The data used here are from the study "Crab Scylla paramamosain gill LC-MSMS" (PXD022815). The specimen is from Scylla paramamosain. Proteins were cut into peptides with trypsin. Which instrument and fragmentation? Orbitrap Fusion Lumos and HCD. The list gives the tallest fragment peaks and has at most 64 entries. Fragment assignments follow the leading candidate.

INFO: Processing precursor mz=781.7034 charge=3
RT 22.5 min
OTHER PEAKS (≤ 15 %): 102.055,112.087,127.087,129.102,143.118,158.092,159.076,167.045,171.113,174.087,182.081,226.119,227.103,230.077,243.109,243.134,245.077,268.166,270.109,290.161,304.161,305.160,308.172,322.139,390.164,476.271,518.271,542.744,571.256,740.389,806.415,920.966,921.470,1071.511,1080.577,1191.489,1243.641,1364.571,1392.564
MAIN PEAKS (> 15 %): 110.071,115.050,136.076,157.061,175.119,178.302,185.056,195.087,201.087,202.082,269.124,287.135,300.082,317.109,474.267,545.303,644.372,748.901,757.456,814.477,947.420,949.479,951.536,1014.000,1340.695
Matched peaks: Imm-E 102.055; Imm-H 110.071; Imm-R-17 112.087; Imm-Y 136.076; int(GL-28) 143.118; y1-17 158.092; int(GT) 159.076; int(GL) 171.113; a2 174.087; y1 175.119; b2-17 185.056; int(HG) 195.087; b2 202.082; int(ND) 230.077; int(IE) 243.134; int(DE) 245.077; y2-17 287.135; b3-17 300.082; y2 304.161; int(HGL) 308.172; b3 317.109; int(PYE) 390.164; y4 474.267; y9(2+) 476.271; y5 545.303; y6 644.372; y13-17(2+) 740.389; y13(2+) 748.901; y7 757.456; y14(2+) 806.415; y8 814.477; y16(2+) 920.966; y16(2+) 13C 921.470; y17(2+) 949.479; y9 951.536; y18(2+) 1014.000; y19(2+) 1071.511; y10 1080.577; y11 1243.641; y12 1340.695; a12 1364.571; b12 1392.564
Proposed peptides:
- SNDEGTQDRPYEHGLVAGIER (near certain)
Formula: C97H151N31O37 | Matched intensity: 76% | Backbone bonds with an ion: 17 of 20 | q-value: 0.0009